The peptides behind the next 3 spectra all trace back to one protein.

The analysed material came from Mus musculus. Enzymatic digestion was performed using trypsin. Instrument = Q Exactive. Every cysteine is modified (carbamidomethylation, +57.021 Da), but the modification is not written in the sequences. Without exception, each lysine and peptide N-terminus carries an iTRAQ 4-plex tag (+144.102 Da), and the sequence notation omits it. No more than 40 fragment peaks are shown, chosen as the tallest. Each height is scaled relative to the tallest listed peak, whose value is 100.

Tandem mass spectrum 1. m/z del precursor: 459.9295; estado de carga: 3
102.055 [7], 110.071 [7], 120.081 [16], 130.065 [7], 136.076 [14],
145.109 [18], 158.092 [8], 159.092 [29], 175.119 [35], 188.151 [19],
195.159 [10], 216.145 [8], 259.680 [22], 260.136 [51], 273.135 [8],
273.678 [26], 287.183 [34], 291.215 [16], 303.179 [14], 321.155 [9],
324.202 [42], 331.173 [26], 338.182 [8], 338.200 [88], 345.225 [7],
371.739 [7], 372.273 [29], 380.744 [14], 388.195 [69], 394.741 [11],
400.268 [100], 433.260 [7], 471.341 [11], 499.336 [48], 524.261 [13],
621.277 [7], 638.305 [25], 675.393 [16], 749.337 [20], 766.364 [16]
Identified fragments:
mz,ion
136.076,Y immonium
145.109,cleaved tag
158.092,y1-NH3
159.092,W immonium
175.119,y1
188.151,a1
216.145,b1
287.183,b2
321.155,y2-NH3
338.182,y2
372.273,a3
400.268,b3
471.341,a4
499.336,b4
524.261,y3
621.277,y4-NH3
638.305,y4
749.337,y5-NH3
766.364,y5
Proposed peptide: AALVIQNWYR - 99%

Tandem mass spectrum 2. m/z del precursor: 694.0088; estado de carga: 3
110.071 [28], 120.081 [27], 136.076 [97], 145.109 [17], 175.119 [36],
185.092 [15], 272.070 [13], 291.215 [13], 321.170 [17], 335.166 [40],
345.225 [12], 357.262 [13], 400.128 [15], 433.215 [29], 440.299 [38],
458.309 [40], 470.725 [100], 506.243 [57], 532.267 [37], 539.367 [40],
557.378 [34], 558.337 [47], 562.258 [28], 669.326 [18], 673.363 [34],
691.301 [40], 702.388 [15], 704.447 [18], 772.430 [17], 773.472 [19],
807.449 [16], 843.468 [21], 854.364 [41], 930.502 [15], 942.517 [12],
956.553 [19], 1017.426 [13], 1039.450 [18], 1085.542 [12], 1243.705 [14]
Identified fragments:
mz,ion
120.081,F immonium
136.076,Y immonium
145.109,cleaved tag
175.119,y1
357.262,b2
433.215,y4
440.299,b3-H2O
458.309,b3
539.367,b4-H2O
557.378,b4
562.258,y5
691.301,y6
704.447,b5
773.472,b6-H2O
854.364,y7
1017.426,y8
Proposed peptide: VITVFSASNYYEEGSNR - 99%

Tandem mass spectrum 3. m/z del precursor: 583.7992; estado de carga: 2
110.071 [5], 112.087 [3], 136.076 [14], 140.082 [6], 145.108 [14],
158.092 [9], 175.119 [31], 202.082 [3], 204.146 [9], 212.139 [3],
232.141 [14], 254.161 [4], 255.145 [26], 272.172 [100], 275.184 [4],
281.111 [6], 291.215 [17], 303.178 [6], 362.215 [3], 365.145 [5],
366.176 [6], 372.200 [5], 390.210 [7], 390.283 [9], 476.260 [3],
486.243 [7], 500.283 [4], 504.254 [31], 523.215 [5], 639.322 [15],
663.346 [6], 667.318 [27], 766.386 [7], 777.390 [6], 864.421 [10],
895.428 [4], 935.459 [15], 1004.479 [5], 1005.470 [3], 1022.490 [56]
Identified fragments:
mz,ion
112.087,R-NH3 immonium
136.076,Y immonium
145.108,cleaved tag
158.092,y1-NH3
175.119,y1
202.082,internal SN
204.146,a1
232.141,b1
254.161,y2-H2O
255.145,y2-NH3
272.172,y2
275.184,a2
303.178,b2
362.215,a3
365.145,internal SNY
372.200,b3-H2O
390.210,b3
476.260,a4
486.243,b4-H2O
500.283,y4
504.254,b4
639.322,a5
663.346,y5
667.318,b5
766.386,b6
777.390,y6
864.421,y7
895.428,b7
935.459,y8
Proposed peptide: SASNYVEPR - 99%

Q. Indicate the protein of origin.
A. Serine/threonine-protein phosphatase with EF-hands 1 (Ppef1, O35655).

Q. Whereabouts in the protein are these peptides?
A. AALVIQNWYR (19-28), SASNYVEPR (329-337), VITVFSASNYYEEGSNR (419-435).

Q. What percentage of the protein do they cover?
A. 6% (36 of 650 residues).